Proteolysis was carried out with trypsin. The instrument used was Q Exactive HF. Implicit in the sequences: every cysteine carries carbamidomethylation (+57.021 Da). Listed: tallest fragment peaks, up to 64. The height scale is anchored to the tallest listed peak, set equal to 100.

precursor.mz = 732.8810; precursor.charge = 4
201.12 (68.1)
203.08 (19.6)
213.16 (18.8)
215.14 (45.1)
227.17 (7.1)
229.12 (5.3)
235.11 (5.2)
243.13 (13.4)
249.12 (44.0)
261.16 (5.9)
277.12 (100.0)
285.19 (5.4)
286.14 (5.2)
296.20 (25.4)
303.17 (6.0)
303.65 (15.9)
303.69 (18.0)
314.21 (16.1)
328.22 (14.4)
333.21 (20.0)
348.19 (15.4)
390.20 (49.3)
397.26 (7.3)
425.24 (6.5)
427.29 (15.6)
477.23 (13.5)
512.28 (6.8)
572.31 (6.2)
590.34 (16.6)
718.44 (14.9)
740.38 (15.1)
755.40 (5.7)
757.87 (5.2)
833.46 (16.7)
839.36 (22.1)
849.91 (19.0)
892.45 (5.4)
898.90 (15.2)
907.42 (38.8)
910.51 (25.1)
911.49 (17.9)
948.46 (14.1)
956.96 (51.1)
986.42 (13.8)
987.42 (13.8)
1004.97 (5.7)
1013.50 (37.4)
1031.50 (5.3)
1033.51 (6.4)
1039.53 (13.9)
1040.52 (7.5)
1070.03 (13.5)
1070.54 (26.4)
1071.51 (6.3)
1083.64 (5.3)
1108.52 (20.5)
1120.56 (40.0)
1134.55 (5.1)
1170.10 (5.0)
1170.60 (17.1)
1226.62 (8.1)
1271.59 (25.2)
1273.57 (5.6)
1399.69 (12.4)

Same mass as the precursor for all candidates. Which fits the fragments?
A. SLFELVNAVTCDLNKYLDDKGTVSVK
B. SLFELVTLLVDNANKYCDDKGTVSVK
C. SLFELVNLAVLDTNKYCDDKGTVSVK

Which one? B, SLFELVTLLVDNANKYCDDKGTVSVK. A count of matched b and y ions gives 9 for A, 16 for B and 12 for C.

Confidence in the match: 99%
Fragment ions: 201.12 b2; 213.16 LV internal; 215.14 TL internal; 227.17 LL internal; 243.13 EL internal; 249.12 FE-CO internal; 261.16 LF internal; 277.12 FE internal; 296.20 LVT-H2O internal; 314.21 LVT internal; 328.22 TLL internal; 333.21 y3; 348.19 b3; 390.20 LFE internal; 427.29 LVTL internal; 477.23 b4; 572.31 b5-H2O; 718.44 y7; 833.46 y8; 849.91 y15 2+; 898.90 y16-NH3 2+; 907.42 y16 2+; 956.96 y17 2+; 1004.97 y18-NH3 2+; 1013.50 y18 2+; 1070.03 y19 2+; 1070.54 y19 2+ iso1; 1108.52 y10; 1120.56 y20 2+; 1226.62 y22 2+; 1271.59 y11; 1399.69 y12